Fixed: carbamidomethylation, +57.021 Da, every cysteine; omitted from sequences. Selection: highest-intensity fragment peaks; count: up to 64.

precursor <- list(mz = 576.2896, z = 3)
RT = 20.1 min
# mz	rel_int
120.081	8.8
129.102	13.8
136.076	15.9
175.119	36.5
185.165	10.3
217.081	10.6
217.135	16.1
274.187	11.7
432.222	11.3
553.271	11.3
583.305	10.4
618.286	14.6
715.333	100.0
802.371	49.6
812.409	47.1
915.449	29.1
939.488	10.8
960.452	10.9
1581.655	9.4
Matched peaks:
- y1, 175.119
- y3, 432.222
- y5, 618.286
- y6, 715.333
- y7, 802.371
- y8, 915.449
- b5, 583.305
- b7, 812.409
Candidates, best first:
1. PRTPMTQLSPADQER (99%)
Modified residues: none
Molecular formula: C71H119N23O25S
Monoisotopic mass: 1725.8468 Da
Mass error: +0.1 ppm
Intensity explained: 70%
Bonds covered: 7 of 14
Neutral mass: 1725.847 Da

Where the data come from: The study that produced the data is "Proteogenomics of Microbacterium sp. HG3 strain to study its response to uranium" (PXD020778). The sample material stems from Microbacterium sp. Recorded for this sample: strain: HG3. Enzyme used for proteolysis: trypsin. Mass spectrometer used: Q Exactive HF.